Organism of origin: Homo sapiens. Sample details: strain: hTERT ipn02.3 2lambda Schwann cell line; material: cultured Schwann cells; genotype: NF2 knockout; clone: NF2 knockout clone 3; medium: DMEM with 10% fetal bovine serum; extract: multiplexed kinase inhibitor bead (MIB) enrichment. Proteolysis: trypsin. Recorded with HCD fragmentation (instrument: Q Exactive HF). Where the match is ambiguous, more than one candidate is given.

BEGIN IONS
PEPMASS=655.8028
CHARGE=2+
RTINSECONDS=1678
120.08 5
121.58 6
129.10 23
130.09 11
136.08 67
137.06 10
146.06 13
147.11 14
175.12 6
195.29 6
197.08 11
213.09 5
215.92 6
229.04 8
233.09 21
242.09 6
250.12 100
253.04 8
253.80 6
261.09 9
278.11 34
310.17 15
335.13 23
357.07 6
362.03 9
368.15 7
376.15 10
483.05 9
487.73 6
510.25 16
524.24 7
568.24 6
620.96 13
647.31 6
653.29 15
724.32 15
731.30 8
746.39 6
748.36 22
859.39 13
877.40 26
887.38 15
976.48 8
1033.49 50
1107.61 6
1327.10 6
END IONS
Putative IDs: {"NYGVETHEAYK": 0.99}
Elemental formula: C58H83N15O20 | Error: -2.2 ppm | Backbone bonds with an ion: 8 of 10 | Observed mass: 1309.591 Da | Order not shown by the fragments: N1-Y2, E8-A9
Marked peaks:
| m/z | ion |
|---|---|
| 129.10 | y1-H2O |
| 130.09 | y1-NH3 |
| 136.08 | Imm-Y |
| 147.11 | y1 |
| 250.12 | a2 |
| 261.09 | b2-NH3 |
| 278.11 | b2 |
| 310.17 | y2 |
| 335.13 | b3 |
| 368.15 | internal ETH |
| 510.25 | y4 |
| 647.31 | y5 |
| 748.36 | y6 |
| 859.39 | y7-H2O |
| 877.40 | y7 |
| 976.48 | y8 |
| 1033.49 | y9 |